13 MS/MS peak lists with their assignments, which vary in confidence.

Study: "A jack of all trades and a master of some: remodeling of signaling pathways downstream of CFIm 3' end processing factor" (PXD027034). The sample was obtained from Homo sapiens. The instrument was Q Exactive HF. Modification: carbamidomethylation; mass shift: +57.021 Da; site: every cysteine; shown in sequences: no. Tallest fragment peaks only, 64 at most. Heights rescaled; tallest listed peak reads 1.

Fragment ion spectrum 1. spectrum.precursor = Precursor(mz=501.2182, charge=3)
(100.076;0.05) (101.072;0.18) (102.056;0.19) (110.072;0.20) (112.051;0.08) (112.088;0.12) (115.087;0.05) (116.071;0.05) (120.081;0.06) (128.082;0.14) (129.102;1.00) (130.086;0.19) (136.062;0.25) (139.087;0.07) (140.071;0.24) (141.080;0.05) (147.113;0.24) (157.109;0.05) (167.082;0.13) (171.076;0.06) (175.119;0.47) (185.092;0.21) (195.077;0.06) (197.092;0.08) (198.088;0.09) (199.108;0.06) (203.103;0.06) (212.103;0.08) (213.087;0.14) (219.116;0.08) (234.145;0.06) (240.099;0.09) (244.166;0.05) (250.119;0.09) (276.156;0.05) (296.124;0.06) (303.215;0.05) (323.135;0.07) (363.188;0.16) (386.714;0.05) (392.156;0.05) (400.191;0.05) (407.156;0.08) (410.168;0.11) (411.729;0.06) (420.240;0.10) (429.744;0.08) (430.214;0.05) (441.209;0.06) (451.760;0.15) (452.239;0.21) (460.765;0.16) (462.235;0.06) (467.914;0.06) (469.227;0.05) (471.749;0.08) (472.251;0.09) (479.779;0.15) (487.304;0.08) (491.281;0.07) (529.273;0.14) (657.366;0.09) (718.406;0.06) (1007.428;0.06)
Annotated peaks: -
Suggested sequence: unknown

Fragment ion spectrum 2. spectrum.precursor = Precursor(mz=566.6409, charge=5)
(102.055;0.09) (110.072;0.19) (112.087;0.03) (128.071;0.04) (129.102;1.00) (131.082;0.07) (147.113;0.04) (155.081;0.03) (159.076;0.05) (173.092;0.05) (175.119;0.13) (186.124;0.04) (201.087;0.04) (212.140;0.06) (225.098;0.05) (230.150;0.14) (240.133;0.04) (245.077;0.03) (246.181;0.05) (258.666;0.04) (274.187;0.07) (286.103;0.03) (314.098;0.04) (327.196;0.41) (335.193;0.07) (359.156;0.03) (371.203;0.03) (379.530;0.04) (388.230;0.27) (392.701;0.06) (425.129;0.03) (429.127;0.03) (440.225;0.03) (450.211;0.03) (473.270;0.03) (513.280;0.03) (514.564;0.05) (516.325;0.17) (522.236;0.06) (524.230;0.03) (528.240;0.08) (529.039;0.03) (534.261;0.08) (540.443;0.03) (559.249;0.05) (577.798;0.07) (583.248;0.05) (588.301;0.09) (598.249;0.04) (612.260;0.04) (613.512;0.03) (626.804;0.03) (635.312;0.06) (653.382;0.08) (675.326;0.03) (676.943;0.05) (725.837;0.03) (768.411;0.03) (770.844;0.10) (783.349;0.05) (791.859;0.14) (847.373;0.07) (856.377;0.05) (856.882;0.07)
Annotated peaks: -
Suggested sequence: no confident match

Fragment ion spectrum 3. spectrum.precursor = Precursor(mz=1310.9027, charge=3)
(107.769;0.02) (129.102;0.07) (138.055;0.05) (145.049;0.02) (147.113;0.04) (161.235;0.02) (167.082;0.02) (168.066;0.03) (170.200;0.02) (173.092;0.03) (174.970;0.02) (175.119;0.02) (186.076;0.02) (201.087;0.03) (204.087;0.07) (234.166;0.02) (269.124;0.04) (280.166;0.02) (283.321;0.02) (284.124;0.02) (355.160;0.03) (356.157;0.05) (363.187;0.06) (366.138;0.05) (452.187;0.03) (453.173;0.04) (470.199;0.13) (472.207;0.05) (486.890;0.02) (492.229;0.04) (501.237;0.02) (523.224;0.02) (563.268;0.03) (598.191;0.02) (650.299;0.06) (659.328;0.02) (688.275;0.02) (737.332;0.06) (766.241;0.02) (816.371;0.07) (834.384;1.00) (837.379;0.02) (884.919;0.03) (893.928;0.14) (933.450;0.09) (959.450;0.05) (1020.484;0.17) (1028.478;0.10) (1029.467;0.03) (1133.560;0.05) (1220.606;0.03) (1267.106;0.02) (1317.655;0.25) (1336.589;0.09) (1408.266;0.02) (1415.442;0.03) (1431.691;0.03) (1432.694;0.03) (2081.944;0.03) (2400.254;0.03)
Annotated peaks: -
Suggested sequence: unassigned

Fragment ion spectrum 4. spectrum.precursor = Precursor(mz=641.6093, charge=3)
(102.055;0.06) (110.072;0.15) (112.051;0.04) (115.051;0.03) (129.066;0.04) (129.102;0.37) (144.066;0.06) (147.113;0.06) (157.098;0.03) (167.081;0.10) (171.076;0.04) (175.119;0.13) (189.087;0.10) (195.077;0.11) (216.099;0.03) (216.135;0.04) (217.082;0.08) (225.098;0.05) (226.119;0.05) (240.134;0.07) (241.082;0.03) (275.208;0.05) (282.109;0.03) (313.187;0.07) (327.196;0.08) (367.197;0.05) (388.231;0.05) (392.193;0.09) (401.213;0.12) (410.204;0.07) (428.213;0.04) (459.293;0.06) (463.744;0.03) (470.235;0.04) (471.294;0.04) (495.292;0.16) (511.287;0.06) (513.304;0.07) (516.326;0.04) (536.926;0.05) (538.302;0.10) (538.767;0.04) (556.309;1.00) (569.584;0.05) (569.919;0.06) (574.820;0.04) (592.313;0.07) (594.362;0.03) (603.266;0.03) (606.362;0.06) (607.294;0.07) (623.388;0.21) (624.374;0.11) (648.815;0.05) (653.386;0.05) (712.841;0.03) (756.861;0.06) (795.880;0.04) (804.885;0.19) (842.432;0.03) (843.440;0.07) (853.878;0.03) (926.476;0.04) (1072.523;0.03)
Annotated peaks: -
Suggested sequence: no confident match

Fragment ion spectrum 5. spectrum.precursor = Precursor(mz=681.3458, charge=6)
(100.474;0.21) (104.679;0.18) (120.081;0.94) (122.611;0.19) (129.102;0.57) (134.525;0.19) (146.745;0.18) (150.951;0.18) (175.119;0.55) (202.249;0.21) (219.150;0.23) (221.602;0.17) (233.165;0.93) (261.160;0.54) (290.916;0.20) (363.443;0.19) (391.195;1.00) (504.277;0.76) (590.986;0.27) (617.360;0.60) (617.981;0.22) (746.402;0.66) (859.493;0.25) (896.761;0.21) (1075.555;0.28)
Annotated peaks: -
Suggested sequence: unassigned

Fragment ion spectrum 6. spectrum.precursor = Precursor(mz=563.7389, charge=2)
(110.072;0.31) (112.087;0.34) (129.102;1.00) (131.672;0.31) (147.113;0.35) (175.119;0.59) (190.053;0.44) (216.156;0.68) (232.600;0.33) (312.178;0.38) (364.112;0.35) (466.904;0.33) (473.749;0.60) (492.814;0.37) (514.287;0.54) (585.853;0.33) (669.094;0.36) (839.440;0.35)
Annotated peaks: -
Suggested sequence: no reliable match

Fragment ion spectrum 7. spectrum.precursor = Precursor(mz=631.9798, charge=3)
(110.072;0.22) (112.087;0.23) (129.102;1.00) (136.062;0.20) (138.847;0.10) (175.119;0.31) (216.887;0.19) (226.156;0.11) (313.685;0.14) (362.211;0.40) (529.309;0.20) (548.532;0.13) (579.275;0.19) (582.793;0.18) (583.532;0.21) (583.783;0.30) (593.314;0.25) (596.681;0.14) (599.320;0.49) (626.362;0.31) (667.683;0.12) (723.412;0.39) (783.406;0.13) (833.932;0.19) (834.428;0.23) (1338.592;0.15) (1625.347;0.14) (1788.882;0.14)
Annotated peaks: -
Suggested sequence: none found

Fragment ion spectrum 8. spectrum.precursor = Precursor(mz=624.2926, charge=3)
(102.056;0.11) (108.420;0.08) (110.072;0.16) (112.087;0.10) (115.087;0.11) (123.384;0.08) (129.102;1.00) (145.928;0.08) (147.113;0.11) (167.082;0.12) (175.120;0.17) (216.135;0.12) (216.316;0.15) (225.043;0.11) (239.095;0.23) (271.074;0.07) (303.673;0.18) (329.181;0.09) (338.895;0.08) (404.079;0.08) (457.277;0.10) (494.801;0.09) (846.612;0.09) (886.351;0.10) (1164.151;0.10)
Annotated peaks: -
Suggested sequence: unidentified

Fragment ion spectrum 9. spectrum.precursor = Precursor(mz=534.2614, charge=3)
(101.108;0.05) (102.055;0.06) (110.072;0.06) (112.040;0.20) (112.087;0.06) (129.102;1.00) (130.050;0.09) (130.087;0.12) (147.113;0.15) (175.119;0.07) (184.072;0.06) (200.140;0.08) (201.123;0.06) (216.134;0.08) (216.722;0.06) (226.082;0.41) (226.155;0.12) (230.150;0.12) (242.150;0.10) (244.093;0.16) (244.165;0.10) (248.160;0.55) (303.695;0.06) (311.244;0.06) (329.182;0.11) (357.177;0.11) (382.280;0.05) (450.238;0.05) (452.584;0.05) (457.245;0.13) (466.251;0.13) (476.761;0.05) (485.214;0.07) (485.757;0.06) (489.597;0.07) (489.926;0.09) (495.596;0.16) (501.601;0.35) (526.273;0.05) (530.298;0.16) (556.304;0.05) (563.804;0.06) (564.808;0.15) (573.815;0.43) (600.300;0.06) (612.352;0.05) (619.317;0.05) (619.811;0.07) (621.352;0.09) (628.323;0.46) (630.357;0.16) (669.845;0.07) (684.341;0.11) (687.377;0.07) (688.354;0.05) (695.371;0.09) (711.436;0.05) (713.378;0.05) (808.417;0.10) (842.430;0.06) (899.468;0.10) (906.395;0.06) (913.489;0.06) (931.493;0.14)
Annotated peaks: {"y1-H2O": 129.102, "y2": 248.160, "b12-H3PO4++": 628.323, "y11-H3PO4++": 573.815, "b2-H2O": 226.082, "p-H3PO4+++": 501.601, "y10-H3PO4++": 530.298, "y5-NH3": 630.357, "b2": 244.093, "y1": 147.113, "y9-H3PO4": 931.493, "y9-H3PO4++": 466.251, "y1-NH3": 130.087, "y2-H2O": 230.150, "b3": 357.177, "a3": 329.182, "b1": 130.050, "SK internal": 216.134, "y13-H3PO4++": 687.377, "immonium R-NH3": 112.087, "LS internal": 201.123, "a1": 102.055, "immonium K": 101.108}
Suggested sequence: [Acetyl]-SNLSKGTGS[Phospho]RKDTK
Confidence: uncertain, 55%
Not ruled out: [Acetyl]-SNLSKGT[Phospho]GSRKDTK (uncertain, 40%)

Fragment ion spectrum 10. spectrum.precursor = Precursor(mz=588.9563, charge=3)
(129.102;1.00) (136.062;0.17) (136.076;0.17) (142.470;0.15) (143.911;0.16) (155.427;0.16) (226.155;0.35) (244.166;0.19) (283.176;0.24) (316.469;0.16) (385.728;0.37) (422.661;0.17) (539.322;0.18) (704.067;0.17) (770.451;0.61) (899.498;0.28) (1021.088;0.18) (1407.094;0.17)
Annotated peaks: -
Suggested sequence: no confident match

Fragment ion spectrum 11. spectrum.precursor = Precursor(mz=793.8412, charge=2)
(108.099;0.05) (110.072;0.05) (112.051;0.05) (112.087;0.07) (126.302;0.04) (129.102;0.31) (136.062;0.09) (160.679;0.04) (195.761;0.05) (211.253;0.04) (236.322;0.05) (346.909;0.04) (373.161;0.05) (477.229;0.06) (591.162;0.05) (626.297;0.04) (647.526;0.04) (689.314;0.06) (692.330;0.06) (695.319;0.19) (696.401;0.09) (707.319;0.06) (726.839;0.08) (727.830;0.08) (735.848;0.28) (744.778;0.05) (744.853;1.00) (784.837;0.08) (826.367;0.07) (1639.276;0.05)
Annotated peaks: -
Suggested sequence: unidentified

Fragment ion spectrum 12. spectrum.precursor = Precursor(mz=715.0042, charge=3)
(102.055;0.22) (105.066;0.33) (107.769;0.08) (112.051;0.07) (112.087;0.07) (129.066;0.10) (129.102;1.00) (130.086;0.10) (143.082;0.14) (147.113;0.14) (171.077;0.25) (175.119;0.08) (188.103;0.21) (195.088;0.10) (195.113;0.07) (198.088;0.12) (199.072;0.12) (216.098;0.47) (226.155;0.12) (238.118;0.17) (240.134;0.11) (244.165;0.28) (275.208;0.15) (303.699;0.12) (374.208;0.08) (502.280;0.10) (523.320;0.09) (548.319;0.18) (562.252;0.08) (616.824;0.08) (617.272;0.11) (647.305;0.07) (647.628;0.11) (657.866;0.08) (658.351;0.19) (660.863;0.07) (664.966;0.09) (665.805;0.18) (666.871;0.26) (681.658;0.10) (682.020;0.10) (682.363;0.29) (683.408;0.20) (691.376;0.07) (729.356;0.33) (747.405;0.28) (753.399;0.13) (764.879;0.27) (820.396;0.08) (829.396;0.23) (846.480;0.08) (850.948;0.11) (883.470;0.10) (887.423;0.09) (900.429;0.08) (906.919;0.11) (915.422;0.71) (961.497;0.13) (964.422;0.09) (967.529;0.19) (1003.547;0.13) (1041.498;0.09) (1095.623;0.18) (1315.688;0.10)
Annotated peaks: -
Suggested sequence: unidentified

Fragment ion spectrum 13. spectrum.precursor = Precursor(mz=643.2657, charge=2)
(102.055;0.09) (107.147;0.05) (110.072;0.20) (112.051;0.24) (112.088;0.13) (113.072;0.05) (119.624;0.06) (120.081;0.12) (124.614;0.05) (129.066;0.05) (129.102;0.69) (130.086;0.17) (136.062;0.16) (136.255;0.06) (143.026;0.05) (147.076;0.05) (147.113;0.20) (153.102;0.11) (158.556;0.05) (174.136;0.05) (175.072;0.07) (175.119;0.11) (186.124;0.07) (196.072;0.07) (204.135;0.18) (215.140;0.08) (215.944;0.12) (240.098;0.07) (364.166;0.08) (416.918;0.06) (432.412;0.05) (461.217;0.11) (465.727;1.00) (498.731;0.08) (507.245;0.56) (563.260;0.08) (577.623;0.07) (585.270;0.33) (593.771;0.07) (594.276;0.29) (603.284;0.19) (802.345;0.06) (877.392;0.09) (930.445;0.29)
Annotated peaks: {"y8++": 465.727, "y1-H2O": 129.102, "y9-H3PO4++": 507.245, "p-H3PO4++": 594.276, "y8": 930.445, "y1": 147.113, "y2": 204.135, "y1-NH3": 130.086, "immonium R-NH3": 112.088, "y4": 461.217, "immonium E": 102.055, "y3": 364.166, "y2-H2O": 186.124, "b2": 175.072, "a2": 147.076}
Suggested sequence: SST[Phospho]PRESPCGK
Confidence: secure, 98%
Calculated monoisotopic mass: 1284.5170 Da